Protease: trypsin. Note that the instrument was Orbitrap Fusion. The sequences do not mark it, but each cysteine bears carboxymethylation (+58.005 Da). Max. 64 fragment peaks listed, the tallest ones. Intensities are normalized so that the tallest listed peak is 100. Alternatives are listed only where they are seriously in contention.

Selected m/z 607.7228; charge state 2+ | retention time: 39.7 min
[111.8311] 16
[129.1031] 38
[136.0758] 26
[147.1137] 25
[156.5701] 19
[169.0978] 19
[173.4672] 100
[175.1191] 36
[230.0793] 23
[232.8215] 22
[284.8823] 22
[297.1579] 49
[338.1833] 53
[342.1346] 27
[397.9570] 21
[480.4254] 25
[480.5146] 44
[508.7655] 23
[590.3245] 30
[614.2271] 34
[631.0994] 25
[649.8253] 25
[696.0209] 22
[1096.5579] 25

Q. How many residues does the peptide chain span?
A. 9 residues in total.

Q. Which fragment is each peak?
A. y1 +R 175.12; y2 +Y 338.18; y4 +CD 614.23; b2 +DN 230.08; Imm-Y 136.08

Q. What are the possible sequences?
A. DNENQCDYR
Estimated probability: 0.98

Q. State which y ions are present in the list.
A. y1, y2 and y4.

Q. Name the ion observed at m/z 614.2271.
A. m/z 614.2271 = y4; the last 4 residues (CDYR), charge 1+.